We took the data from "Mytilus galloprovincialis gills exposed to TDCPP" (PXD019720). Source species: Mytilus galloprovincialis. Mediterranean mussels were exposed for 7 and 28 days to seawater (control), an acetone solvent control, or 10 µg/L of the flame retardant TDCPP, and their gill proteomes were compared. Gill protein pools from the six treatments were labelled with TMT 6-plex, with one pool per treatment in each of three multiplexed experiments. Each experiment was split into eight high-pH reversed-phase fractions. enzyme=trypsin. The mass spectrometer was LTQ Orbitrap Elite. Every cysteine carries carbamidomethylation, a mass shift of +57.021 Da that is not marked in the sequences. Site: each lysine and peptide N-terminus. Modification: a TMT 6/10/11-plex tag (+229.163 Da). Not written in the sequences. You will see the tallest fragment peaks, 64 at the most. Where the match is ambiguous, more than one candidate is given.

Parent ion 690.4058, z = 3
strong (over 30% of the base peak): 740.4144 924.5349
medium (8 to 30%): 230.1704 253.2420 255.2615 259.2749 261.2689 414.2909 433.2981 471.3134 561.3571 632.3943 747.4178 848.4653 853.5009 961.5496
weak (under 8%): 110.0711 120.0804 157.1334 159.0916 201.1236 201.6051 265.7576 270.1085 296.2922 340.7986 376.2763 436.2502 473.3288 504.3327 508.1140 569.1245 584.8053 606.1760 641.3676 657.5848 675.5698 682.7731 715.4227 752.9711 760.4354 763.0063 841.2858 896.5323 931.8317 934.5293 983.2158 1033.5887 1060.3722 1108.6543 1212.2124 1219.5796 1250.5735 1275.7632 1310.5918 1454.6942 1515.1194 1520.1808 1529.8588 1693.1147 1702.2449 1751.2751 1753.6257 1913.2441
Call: LAGPGDIAIALTDAQGK [0.99]
Intensity explained: 55% | Organism: Mytilus galloprovincialis | Measured neutral mass: 2068.196 Da | Residues whose order the peaks leave open: L1-A2, P4-D6, I9-A10
Fragment ions:
376.2763,y_1
433.2981,y_2
561.3571,y_3
632.3943,y_4
747.4178,y_5
848.4653,y_6
961.5496,y_7
414.2909,b_2
471.3134,b_3
740.4144,b_6
853.5009,b_7
924.5349,b_8
1108.6543,b_10
270.1085,internal PGD
230.1704,cleaved tag